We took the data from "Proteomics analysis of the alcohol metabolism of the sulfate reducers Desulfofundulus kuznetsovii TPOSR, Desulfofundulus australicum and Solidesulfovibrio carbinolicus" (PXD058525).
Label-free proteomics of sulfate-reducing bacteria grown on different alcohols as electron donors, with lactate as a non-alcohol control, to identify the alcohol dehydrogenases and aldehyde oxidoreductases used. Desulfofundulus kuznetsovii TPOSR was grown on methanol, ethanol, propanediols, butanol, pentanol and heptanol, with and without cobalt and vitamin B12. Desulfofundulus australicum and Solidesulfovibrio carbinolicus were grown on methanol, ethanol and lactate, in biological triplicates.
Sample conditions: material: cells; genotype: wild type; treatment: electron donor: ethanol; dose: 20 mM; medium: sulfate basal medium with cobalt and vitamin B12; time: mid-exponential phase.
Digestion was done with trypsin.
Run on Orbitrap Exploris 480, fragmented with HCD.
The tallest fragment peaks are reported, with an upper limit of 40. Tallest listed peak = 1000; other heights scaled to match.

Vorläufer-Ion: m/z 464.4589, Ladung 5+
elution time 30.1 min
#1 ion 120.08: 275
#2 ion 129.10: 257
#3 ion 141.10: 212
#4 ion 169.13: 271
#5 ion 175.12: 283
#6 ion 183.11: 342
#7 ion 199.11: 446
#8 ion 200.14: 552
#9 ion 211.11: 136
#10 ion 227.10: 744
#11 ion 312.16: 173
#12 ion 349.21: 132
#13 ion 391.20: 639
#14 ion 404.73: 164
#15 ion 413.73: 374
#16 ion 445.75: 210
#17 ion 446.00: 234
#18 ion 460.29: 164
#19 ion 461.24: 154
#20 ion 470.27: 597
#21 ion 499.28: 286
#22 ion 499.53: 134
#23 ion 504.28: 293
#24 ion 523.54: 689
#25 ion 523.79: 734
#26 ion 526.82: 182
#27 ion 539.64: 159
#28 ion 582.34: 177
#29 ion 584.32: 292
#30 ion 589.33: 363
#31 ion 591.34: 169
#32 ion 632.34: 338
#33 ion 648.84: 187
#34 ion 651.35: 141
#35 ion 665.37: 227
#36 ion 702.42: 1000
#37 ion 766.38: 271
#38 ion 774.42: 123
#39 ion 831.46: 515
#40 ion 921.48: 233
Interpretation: NLPVDYKRPDILKDFITDR
Reliability: 0.90
Modified residues: none
Molecular formula: C105H168N28O31
Monoisotopic mass: 2317.2430 Da
Precursor error: +6.5 ppm
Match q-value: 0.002
Protein: Small ribosomal subunit protein bS18 (rpsR, A0A4P6HMZ9)
Residues: 21-39
Neutral mass: 2317.258 Da
Order taken from the database: N1-P3, D5-Y6, K7-K13, T17-D18
Peaks accounted for:
y3: 391.20
a2: 200.14
y15+++: 632.34
y4: 504.28
y1: 175.12
Imm-F: 120.08
y6: 766.38
y16+++: 665.37
int(PVD): 312.16
y13+++: 539.64
y5: 651.35
b2-NH3: 211.11